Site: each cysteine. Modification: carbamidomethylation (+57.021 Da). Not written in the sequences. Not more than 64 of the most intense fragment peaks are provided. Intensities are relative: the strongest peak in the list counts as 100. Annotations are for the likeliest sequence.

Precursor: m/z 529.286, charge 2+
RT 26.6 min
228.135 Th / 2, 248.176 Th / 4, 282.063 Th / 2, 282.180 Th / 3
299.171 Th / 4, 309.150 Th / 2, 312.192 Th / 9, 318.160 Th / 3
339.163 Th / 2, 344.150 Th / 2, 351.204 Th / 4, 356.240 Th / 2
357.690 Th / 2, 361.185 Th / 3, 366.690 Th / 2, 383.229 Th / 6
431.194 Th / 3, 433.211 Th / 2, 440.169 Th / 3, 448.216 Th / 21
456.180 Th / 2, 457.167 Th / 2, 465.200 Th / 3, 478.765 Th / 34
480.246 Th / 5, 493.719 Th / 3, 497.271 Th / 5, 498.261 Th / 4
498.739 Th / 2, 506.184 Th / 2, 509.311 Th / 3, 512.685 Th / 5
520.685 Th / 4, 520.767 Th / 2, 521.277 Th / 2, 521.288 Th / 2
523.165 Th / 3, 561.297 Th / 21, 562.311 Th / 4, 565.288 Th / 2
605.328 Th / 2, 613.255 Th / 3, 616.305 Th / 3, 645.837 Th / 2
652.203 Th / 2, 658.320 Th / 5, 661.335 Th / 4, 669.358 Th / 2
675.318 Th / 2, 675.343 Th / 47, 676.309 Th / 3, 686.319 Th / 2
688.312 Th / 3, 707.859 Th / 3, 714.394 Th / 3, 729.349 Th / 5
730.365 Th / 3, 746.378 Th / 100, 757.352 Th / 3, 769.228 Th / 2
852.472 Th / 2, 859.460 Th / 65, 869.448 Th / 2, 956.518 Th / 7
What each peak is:
361.185  y3
448.216  y4
561.297  y5
675.343  y6
746.378  y7
859.460  y8
956.518  y9
478.765  y9²⁺
312.192  b3
383.229  b4
497.271  b5
431.194  y4-NH3
658.320  y6-NH3
729.349  y7-NH3
480.246  b5-NH3
520.767  precursor-NH3²⁺
228.135  int NI
282.180  int PLA
299.171  int LAN
509.311  int PLANI
Call: TPLANISGER
Posterior probability: 0.99
Cleavages seen: 7 of 9
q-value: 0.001
Termini: one end was not made by the enzyme
Residues whose order the peaks leave open: G8-R10

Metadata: The sample material stems from Adineta vaga. Conditions of this sample: material: whole animal soluble protein extract. Enzyme: trypsin. Spectrometer: timsTOF Pro.